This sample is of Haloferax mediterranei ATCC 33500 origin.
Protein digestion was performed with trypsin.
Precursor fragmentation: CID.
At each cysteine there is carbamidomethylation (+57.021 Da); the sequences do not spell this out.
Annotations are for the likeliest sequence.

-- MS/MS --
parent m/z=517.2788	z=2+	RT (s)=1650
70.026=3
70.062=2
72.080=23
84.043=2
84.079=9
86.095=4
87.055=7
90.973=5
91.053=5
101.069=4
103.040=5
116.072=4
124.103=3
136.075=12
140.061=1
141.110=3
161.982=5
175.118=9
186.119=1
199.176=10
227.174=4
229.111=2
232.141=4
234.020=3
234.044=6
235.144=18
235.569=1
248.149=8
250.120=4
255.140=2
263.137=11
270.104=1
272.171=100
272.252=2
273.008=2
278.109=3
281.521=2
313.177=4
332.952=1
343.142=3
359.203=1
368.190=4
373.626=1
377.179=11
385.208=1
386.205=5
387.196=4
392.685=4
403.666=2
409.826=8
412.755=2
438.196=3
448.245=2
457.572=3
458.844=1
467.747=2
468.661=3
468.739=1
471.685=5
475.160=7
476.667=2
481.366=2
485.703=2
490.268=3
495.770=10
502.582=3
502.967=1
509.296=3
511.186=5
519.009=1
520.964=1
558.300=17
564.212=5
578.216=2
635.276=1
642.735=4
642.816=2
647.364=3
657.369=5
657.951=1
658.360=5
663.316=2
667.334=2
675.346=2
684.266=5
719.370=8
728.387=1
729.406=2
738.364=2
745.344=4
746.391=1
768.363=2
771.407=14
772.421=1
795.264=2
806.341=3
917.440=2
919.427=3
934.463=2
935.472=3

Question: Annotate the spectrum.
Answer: 272.17 is y2 | 72.08 is imm. V | 235.14 is a2 | 558.30 is y4 | 771.41 is y6 | 136.08 is imm. Y | 377.18 is b3 | 263.14 is b2 | 175.12 is y1 | 87.06 is imm. N | 657.37 is y5 | 386.21 is y6^2 | 745.34 is b6-NH3 | 387.20 is y3 | 917.44 is y7-NH3 | 255.14 is y2-NH3 | 934.46 is y7

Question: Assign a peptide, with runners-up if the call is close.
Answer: VYNVK[Carbamyl]DPR
Est. probability: 90%